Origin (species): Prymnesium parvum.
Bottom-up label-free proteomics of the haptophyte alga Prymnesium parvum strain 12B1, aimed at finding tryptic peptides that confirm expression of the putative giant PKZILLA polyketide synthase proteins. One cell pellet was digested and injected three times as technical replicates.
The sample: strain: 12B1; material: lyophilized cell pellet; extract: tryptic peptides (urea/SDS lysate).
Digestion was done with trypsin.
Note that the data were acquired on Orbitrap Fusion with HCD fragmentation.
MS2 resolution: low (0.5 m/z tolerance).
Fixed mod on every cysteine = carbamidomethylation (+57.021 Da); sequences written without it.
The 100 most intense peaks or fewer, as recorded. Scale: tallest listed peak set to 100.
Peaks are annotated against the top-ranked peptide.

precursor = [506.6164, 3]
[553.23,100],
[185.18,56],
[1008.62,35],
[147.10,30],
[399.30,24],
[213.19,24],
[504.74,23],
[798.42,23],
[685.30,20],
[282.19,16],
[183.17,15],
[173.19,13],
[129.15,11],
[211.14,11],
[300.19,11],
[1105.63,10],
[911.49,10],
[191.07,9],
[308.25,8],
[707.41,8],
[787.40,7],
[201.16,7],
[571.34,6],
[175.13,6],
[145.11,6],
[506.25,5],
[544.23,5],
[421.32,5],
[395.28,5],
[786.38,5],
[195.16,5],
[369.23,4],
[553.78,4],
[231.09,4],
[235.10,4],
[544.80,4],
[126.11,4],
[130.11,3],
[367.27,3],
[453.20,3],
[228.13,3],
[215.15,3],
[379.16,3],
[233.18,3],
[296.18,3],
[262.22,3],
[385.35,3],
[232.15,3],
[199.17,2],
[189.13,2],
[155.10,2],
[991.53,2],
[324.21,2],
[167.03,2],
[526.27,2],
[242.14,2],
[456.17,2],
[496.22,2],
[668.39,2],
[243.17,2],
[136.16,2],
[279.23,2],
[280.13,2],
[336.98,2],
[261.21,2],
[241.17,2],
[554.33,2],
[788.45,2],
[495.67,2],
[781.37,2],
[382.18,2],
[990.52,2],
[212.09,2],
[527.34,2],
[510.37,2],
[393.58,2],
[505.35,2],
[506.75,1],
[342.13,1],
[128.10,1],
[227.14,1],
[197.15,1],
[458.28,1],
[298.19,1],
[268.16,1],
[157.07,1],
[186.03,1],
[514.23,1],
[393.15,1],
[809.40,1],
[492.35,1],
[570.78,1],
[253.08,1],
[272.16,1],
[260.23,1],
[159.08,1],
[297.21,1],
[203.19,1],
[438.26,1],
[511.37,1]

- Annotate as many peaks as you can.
  175.13: y1+; 262.22: y2+; 399.30: y3+; 571.34: y5+; 685.30: y6+; 798.42: y7+; 911.49: y8+; 1008.62: y9+; 1105.63: y10+; 553.23: y10++; 213.19: b2+; 300.19: b3+; 668.39: y6-NH3+; 991.53: y9-NH3+; 195.16: b2-H2O+; 282.19: b3-H2O+; 395.28: b4-H2O+; 185.18: a2+; 385.35: a4+

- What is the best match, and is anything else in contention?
  VLSLPPIINGDHSR - confident, 99%

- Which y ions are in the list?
  y1, y2, y3, y5, y6, y7, y8, y9 and y10.

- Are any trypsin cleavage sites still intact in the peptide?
  Count: 0.